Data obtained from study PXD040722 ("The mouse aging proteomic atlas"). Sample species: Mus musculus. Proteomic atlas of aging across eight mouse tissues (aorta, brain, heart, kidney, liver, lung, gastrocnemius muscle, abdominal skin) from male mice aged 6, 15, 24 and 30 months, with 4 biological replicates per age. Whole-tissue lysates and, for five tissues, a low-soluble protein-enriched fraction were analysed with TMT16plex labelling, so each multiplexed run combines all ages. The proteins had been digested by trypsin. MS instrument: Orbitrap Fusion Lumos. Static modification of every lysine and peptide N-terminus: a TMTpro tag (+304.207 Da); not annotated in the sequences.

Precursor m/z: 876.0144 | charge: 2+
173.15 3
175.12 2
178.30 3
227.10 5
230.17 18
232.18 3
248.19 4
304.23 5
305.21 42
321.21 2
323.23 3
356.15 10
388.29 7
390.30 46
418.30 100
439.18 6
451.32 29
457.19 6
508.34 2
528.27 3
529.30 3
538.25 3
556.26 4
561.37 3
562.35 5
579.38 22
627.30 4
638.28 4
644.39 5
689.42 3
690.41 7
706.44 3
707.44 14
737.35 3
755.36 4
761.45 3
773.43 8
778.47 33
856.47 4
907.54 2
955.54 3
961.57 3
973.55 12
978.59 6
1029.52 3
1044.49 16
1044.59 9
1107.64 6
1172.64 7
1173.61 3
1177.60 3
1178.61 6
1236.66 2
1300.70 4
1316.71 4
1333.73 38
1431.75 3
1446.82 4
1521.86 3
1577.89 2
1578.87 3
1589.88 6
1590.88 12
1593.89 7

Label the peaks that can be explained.
y1 451.32 | y2 579.38 | y3 707.44 | y4 778.47 | y6 978.59 | y7 1107.64 | y9 1333.73 | b1 418.30 | b3 644.39 | b4 773.43 | b6 973.55 | b7 1044.59 | b9 1300.70 | y2-18 561.37 | y2-17 562.35 | y3-18 689.42 | y3-17 690.41 | y4-17 761.45 | y6-17 961.57 | y9-17 1316.71 | b5-18 856.47 | b6-18 955.54 | a1 390.30 | internal-PE 227.10 | internal-PEE 356.15 | internal-PEET 457.19 | internal-PEETV 556.26 | internal-PEETVA 627.30 | tag ion 305.21

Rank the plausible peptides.
LPEETVAQQK
Probability: 99%
Lower-ranked matches: -

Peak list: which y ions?
y1, y2, y3, y4, y6, y7 and y9.

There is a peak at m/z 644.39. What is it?
The ion b3 accounts for m/z 644.39: the first 3 residues (LPE), charge 1+.

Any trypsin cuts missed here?
Missed sites: 0.